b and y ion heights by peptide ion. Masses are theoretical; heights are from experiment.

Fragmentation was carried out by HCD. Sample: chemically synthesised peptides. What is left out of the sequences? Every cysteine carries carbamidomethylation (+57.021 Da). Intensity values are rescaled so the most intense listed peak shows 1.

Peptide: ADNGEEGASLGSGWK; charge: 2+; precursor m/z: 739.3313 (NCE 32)
	147.113 : 0.21 (y1)
	187.071 : 0.22 (b2)
	301.114 : 0.14 (b3)
	333.192 : 0.14 (y2)
	358.136 : 0.06 (b4)
	390.214 : 0.19 (y3)
	477.246 : 0.17 (y4)
	487.178 : 0.07 (b5)
	534.267 : 0.52 (y5)
	647.351 : 0.22 (y6)
	734.383 : 0.48 (y7)
	805.420 : 0.24 (y8)
	862.442 : 1.00 (y9)
	991.484 : 0.74 (y10)
	1120.527 : 0.19 (y11)
	1177.548 : 0.29 (y12)
	1291.591 : 0.07 (y13)

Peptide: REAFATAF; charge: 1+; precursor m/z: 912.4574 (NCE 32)
	237.123 : 0.34 (y2)
	286.151 : 0.53 (b2)
	357.188 : 0.41 (b3)
	504.257 : 0.43 (b4)
	575.294 : 0.43 (b5)
	676.341 : 0.50 (b6)
	747.378 : 1.00 (b7)

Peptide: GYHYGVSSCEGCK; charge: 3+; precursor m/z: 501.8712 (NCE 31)
	147.113 : 0.45 (y1)
	221.092 : 0.08 (b2)
	307.143 : 0.26 (y2)
	327.123 : 0.52 (y5++)
	358.151 : 0.37 (b3)
	364.165 : 0.83 (y3)
	370.639 : 0.20 (y6++)
	382.672 : 0.14 (b7++)
	414.155 : 0.08 (y7++)
	493.208 : 0.98 (y4)
	521.214 : 0.14 (b4)
	578.236 : 0.43 (b5)
	653.238 : 1.00 (y5)
	677.304 : 0.62 (b6)
	740.270 : 0.66 (y6)
	764.336 : 0.25 (b7)
	827.302 : 0.32 (y7)

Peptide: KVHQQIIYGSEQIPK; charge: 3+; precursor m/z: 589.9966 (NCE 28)
	147.113 : 0.04 (y1)
	228.171 : 0.01 (b2)
	244.166 : 0.34 (y2)
	247.148 : 0.01 (b4++)
	311.177 : 0.22 (b5++)
	351.195 : 0.02 (y6++)
	357.250 : 0.05 (y3)
	365.230 : 0.05 (b3)
	367.719 : 0.97 (b6++)
	379.706 : 0.01 (y7++)
	424.261 : 0.59 (b7++)
	461.237 : 0.19 (y8++)
	485.308 : 0.05 (y4)
	493.288 : 0.03 (b4)
	505.793 : 0.18 (b8++)
	517.779 : 0.02 (y9++)
	534.303 : 0.04 (b9++)
	577.819 : 0.01 (b10++)
	614.351 : 0.05 (y5)
	621.347 : 0.17 (b5)
	642.341 : 0.02 (b11++)
	701.383 : 0.14 (y6)
	702.380 : 0.04 (y12++)
	706.370 : 0.10 (b12++)
	734.431 : 0.46 (b6)
	758.404 : 0.65 (y7)
	762.912 : 0.06 (b13++)
	770.910 : 0.02 (y13++)
	847.515 : 0.28 (b7)
	921.468 : 1.00 (y8)
	1010.578 : 0.02 (b8)
	1034.552 : 0.18 (y9)
	1067.600 : 0.01 (b9)
	1147.636 : 0.02 (y10)
	1283.674 : 0.01 (b11)
	1411.733 : 0.01 (b12)

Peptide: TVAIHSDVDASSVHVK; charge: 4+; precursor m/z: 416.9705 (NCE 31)
	147.113 : 0.43 (y1)
	192.124 : 0.08 (y3++)
	201.123 : 0.61 (b2)
	246.181 : 0.35 (y2)
	272.160 : 0.05 (b3)
	285.174 : 0.14 (y5++)
	328.690 : 0.18 (y6++)
	364.208 : 0.20 (y7++)
	383.240 : 0.79 (y3)
	427.546 : 0.05 (y12+++)
	482.309 : 0.35 (y4)
	569.341 : 0.94 (y5)
	640.815 : 0.31 (y12++)
	656.373 : 1.00 (y6)
	724.362 : 0.06 (b7)
	727.410 : 0.55 (y7)
	842.437 : 0.34 (y8)
	938.458 : 0.10 (b9)
	1056.532 : 0.07 (y10)
	1143.564 : 0.09 (y11)

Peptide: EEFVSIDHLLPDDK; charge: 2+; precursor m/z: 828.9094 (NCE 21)
	147.113 : 0.13 (y1)
	259.092 : 0.18 (b2)
	262.140 : 0.33 (y2)
	406.161 : 0.16 (b3)
	474.219 : 1.00 (y4)
	505.229 : 0.16 (b4)
	587.304 : 0.19 (y5)
	699.867 : 0.18 (y12++)
	952.473 : 0.21 (y8)
	1070.515 : 0.18 (b9)
	1152.589 : 0.23 (y10)
	1183.599 : 0.52 (b10)
	1395.679 : 0.19 (b12)

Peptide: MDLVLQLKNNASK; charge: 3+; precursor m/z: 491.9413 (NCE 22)
	147.113 : 0.01 (y1)
	234.145 : 0.01 (y2)
	247.075 : 0.21 (b2)
	305.182 : 0.01 (y3)
	331.185 : 0.01 (y6++)
	360.159 : 0.05 (b3)
	387.727 : 0.01 (y7++)
	419.225 : 0.01 (y4)
	451.756 : 0.02 (y8++)
	459.227 : 0.01 (b4)
	508.298 : 0.21 (y9++)
	533.268 : 0.01 (y5)
	557.833 : 0.25 (y10++)
	572.311 : 0.01 (b5)
	585.321 : 0.01 (b10++)
	614.375 : 0.70 (y11++)
	620.840 : 0.01 (b11++)
	661.363 : 0.02 (y6)
	671.888 : 1.00 (y12++)
	700.370 : 0.01 (b6)
	774.447 : 0.02 (y7)
	902.505 : 0.01 (y8)
	1015.589 : 0.01 (y9)

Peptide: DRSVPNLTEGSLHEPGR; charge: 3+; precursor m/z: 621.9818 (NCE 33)
	175.119 : 0.14 (y1)
	232.140 : 0.02 (y2)
	272.135 : 0.03 (b2)
	278.148 : 0.08 (b5++)
	298.151 : 0.44 (y5++)
	329.193 : 1.00 (y3)
	335.169 : 0.08 (b6++)
	354.693 : 0.09 (y6++)
	359.167 : 0.03 (b3)
	391.711 : 0.13 (b7++)
	398.209 : 0.10 (y7++)
	426.720 : 0.26 (y8++)
	442.235 : 0.14 (b8++)
	458.236 : 0.92 (y4)
	491.241 : 0.13 (y9++)
	506.757 : 0.04 (b9++)
	535.267 : 0.08 (b10++)
	541.765 : 0.17 (y10++)
	555.289 : 0.03 (b5)
	578.783 : 0.02 (b11++)
	595.295 : 0.72 (y5)
	598.307 : 0.04 (y11++)
	669.331 : 0.87 (b6)
	703.855 : 0.24 (y13++)
	708.379 : 0.16 (y6)
	768.376 : 0.18 (b14++)
	782.416 : 0.34 (b7)
	795.411 : 0.14 (y7)
	816.902 : 0.01 (b15++)
	845.413 : 0.02 (b16++)
	852.432 : 0.50 (y8)
	883.463 : 0.11 (b8)
	981.475 : 0.39 (y9)
	1012.506 : 0.11 (b9)
	1069.527 : 0.06 (b10)
	1082.522 : 0.24 (y10)
	1156.559 : 0.11 (b11)
	1195.607 : 0.01 (y11)
	1269.643 : 0.14 (b12)

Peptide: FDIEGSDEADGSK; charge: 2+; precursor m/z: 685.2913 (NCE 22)
	147.113 : 0.12 (y1)
	234.145 : 0.02 (y2)
	263.103 : 0.44 (b2)
	291.166 : 0.07 (y3)
	376.187 : 0.36 (b3)
	406.193 : 0.06 (y4)
	477.230 : 0.16 (y5)
	497.702 : 0.02 (y10++)
	505.229 : 0.37 (b4)
	554.244 : 0.59 (y11++)
	562.251 : 0.05 (b5)
	606.273 : 0.06 (y6)
	611.757 : 0.03 (y12++)
	649.283 : 0.04 (b6)
	721.300 : 0.13 (y7)
	764.310 : 0.03 (b7)
	808.332 : 0.17 (y8)
	865.353 : 1.00 (y9)
	893.352 : 0.02 (b8)
	964.389 : 0.02 (b9)
	994.396 : 0.68 (y10)
	1079.416 : 0.03 (b10)
	1107.480 : 0.24 (y11)
	1136.438 : 0.01 (b11)
	1222.507 : 0.08 (y12)

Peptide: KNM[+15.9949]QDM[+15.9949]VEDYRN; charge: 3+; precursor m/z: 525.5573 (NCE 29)
	133.061 : 0.13 (y1)
	243.145 : 0.02 (b2)
	259.623 : 0.01 (b4++)
	284.130 : 0.01 (y4++)
	289.162 : 0.10 (y2)
	317.137 : 0.26 (b5++)
	348.651 : 0.02 (y5++)
	390.181 : 0.06 (b3)
	390.654 : 0.53 (b6++)
	398.185 : 0.06 (y6++)
	440.189 : 0.04 (b7++)
	452.225 : 0.53 (y3)
	471.703 : 0.04 (y7++)
	504.710 : 0.02 (b8++)
	518.239 : 0.06 (b4)
	529.216 : 0.02 (y8++)
	567.252 : 0.77 (y4)
	593.246 : 0.01 (y9++)
	633.266 : 0.40 (b5)
	696.295 : 1.00 (y5)
	780.302 : 0.48 (b6)
	795.363 : 0.30 (y6)
	879.370 : 0.14 (b7)
	942.399 : 0.02 (y7)
	1008.412 : 0.01 (b8)
	1057.426 : 0.01 (y8)
	1123.439 : 0.01 (b9)

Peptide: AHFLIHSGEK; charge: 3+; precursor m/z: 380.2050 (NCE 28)
	147.113 : 0.78 (y1)
	209.103 : 1.00 (b2)
	279.138 : 0.27 (y5++)
	333.177 : 0.16 (y3)
	335.680 : 0.14 (y6++)
	356.172 : 0.23 (b3)
	360.203 : 0.17 (b6++)
	392.222 : 0.11 (y7++)
	403.719 : 0.11 (b7++)
	420.209 : 0.69 (y4)
	432.230 : 0.09 (b8++)
	465.756 : 0.42 (y8++)
	469.256 : 0.31 (b4)
	496.751 : 0.11 (b9++)
	534.285 : 0.20 (y9++)
	557.268 : 0.28 (y5)
	582.340 : 0.14 (b5)
	670.352 : 0.28 (y6)
	783.436 : 0.15 (y7)
	806.431 : 0.07 (b7)

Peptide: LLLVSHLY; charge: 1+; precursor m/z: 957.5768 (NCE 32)
	182.081 : 0.05 (y1)
	227.175 : 0.77 (b2)
	295.165 : 0.12 (y2)
	340.259 : 0.70 (b3)
	432.224 : 0.91 (y3)
	439.328 : 0.13 (b4)
	519.256 : 0.71 (y4)
	526.360 : 0.12 (b5)
	663.419 : 1.00 (b6)
	731.409 : 0.14 (y6)
	776.503 : 0.80 (b7)